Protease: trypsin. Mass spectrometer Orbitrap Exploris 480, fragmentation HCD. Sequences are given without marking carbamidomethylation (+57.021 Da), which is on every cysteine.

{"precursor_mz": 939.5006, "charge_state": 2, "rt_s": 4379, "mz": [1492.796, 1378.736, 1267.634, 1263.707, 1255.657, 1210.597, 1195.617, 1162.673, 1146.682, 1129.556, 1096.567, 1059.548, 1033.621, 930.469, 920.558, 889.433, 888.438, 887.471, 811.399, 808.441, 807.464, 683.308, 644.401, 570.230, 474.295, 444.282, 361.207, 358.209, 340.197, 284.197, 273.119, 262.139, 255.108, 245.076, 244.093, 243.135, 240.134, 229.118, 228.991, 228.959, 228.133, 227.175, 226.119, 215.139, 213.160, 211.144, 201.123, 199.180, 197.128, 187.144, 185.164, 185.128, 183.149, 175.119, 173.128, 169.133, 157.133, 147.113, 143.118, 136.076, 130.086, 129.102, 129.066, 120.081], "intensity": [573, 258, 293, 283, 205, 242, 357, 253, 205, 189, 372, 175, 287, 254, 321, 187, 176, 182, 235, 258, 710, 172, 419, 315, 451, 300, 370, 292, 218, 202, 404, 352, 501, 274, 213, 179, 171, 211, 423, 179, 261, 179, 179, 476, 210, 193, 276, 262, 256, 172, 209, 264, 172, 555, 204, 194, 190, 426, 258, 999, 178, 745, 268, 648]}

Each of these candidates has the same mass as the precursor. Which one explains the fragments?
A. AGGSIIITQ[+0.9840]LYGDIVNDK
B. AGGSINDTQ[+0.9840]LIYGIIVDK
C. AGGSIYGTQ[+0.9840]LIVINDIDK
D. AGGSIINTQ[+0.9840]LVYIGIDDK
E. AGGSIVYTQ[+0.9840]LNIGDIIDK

Choice B, AGGSINDTQ[+0.9840]LIYGIIVDK. Count of matched b and y ions: 5 for A, 14 for B, 5 for C, 5 for D and 6 for E.

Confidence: near certain
Assignments:
- 147.113: y1
- 262.139: y2
- 361.207: y3
- 474.295: y4
- 644.401: y6
- 807.464: y7
- 920.558: y8
- 1033.621: y9
- 1162.673: y10
- 1263.707: y11
- 1378.736: y12
- 1492.796: y13
- 129.066: b2
- 273.119: b4
- 129.102: y1-H2O
- 130.086: y1-NH3
- 255.108: b4-H2O
- 284.197: internal-GII
- 136.076: immonium Y